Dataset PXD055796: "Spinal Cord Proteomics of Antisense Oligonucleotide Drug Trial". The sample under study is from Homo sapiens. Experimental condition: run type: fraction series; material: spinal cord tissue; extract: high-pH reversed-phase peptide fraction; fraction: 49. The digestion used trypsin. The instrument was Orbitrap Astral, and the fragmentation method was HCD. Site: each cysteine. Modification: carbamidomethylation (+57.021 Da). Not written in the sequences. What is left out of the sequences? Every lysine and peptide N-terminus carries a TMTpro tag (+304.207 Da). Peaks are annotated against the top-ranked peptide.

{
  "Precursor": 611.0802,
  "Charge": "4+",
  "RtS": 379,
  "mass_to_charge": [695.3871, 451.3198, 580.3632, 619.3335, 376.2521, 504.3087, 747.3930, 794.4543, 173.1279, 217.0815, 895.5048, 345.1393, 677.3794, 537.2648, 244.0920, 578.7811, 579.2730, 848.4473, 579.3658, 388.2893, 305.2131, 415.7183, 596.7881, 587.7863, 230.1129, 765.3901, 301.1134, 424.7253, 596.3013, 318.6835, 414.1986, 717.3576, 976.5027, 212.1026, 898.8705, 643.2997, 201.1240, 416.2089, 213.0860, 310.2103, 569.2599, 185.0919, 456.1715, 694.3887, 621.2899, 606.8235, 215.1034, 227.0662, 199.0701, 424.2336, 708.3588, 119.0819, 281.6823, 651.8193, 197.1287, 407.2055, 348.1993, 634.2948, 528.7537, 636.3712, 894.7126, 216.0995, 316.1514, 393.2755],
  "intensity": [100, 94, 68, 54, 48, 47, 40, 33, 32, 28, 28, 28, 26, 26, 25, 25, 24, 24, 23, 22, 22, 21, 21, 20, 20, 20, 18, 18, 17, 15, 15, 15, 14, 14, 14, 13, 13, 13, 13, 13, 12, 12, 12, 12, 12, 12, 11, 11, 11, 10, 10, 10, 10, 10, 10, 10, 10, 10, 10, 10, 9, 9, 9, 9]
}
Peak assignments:
451.3198 y_1
580.3632 y_2
695.3871 y_3
348.1993 y_3++
794.4543 y_4
895.5048 y_5
376.2521 b_1
504.3087 b_2
619.3335 b_3
747.3930 b_4
848.4473 b_5
976.5027 b_6
281.6823 y_2-H2O++
677.3794 y_3-H2O
606.8235 parent-NH3++++
173.1279 internal-TV-CO
199.0701 internal-DT-H2O
201.1240 internal-TV
212.1026 internal-QT-H2O
215.1034 internal-VD
216.0995 internal-QD-CO
217.0815 internal-DT
230.1129 internal-QT
244.0920 internal-QD
316.1514 internal-TVD
345.1393 internal-DQT
305.2131 tag ion
Call: AQDQTQDTQLITVDEK (confidence 99%)
Molecular formula: C91[13C]14H175N23[15N]4O38; Theoretical neutral mass: 2440.2942 Da; Backbone bonds with an ion: 11 of 15; Protein match: NADH dehydrogenase [ubiquinone] iron-sulfur protein 4, mitochondrial (NDUFS4, O43181); Residues: 43-58; Protein's organism: Homo sapiens; Observed mass: 2440.292 Da; Peptide ends: one end was not made by the enzyme; Residues whose order the peaks leave open: D7-I11